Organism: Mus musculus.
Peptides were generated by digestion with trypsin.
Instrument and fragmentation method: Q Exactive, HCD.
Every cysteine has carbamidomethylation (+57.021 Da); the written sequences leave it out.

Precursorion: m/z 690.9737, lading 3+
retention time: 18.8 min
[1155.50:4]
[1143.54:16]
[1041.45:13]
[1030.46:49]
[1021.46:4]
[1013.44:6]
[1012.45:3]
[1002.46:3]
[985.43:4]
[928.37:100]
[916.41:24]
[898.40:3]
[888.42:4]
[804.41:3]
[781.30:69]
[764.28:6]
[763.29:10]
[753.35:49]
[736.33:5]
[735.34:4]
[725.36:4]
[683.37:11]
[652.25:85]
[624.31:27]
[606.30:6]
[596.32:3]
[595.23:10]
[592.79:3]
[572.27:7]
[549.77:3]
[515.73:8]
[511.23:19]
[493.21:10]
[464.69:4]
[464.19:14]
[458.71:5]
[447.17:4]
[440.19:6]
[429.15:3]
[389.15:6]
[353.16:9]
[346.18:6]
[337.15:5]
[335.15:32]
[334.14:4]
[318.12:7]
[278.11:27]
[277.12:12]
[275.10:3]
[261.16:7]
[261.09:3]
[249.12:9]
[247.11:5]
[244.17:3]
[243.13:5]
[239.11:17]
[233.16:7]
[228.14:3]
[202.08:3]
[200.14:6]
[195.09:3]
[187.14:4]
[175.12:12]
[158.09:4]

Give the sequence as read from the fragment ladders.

With a charge of 3+, the precursor at m/z 690.9737 amounts to 2069.899 Da as a neutral molecule.

y series, C-terminal residue first, counted from water plus a proton (19.018):
y1 175.12: +156.10 = R
y2 335.15: +160.03 = C(+57.02)
y3 464.19: +129.04 = E
y4 595.23: +131.04 = M
y5 652.25: +57.02 = G
y6 781.30: +129.05 = E
y7 928.37: +147.07 = F
y8 1041.45: +113.08 = L/I
y9 1155.50: +114.05 = N
Mass difference, last y ion to MH+: 915.41 = a stretch of undetermined residues

b series, N-terminal residue first, counted from a proton (1.007):
b2 239.11: +238.10 = a gap consistent with H + T
b3 353.16: +114.05 = N
b4 440.19: +87.03 = S
b5 511.23: +71.04 = A
b6 624.31: +113.08 = L/I
b7 753.35: +129.04 = E
b8 916.41: +163.06 = Y
b9 1030.46: +114.05 = N
b10 1143.54: +113.08 = L/I

From these steps alone: [gap 238.10]NSALEYNLFEGMECR. L is written for L/I.

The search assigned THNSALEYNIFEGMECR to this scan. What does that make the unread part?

- TH: calculated 238.107, observed 238.10
Calculated mass 2069.894 Da; observed 2069.899 Da.

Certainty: 99%
What each peak is: y1-NH3 = 158.09; y1 = 175.12; int(NI-CO) = 200.14; int(NS) = 202.08; int(NI) = 228.14; int(IF-CO) = 233.16; b2 = 239.11; int(LE) = 243.13; b5-H2O^2+ = 247.11; int(FE-CO) = 249.12; int(IF) = 261.16; int(FE) = 277.12; int(YN) = 278.11; y2-NH3 = 318.12; int(FEG) = 334.14; y2 = 335.15; b3 = 353.16; b4 = 440.19; y3-NH3 = 447.17; b8^2+ = 458.71; y3 = 464.19; y7^2+ = 464.69; b5-H2O = 493.21; b5 = 511.23; b9^2+ = 515.73; b10^2+ = 572.27; y4 = 595.23; b6-H2O = 606.30; b6 = 624.31; y5 = 652.25; a7 = 725.36; b7-H2O = 735.34; b7 = 753.35; y6-H2O = 763.29; y6 = 781.30; a8 = 888.42; b8-H2O = 898.40; b8 = 916.41; y7 = 928.37; y16^2+ = 985.43; a9 = 1002.46; b9-H2O = 1012.45; b9-NH3 = 1013.44; b9 = 1030.46; y8 = 1041.45; b10 = 1143.54; y9 = 1155.50